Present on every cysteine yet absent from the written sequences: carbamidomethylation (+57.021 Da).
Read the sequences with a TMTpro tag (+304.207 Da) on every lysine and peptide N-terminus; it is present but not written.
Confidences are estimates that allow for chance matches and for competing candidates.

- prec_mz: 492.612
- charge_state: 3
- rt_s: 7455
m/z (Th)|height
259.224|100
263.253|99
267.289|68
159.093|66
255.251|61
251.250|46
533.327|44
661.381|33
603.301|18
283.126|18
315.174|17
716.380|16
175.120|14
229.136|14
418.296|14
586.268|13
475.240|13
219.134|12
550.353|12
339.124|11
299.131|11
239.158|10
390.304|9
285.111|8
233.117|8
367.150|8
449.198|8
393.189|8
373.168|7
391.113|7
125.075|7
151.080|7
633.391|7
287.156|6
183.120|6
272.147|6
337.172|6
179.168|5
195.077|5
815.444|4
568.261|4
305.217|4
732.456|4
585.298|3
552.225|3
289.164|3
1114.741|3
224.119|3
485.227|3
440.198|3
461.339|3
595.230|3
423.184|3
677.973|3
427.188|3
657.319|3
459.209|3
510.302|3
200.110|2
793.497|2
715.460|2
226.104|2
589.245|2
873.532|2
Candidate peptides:
1. LDQVLQWNR	0.99
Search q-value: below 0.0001; Residues whose order the peaks leave open: none
Annotated peaks:
imm(W) 159.093
y1 175.120
y2 289.164
y7 3+ 315.174
a1 390.304
b1 418.296
y3 475.240
b2 533.327
y4-NH3 586.268
y4 603.301
a3 633.391
b3 661.381
y5 716.380
y6 815.444
b5 873.532

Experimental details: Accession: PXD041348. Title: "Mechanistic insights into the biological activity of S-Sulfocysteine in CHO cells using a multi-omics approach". Sample origin: Cricetulus griseus. Conditions of this sample: run type: fraction series; strain: CHO-K1 GS; material: cells; extract: tryptic peptides, high pH reversed-phase fraction; fraction: fraction 4. Peptides were generated by digestion with trypsin. Instrument used: timsTOF Pro.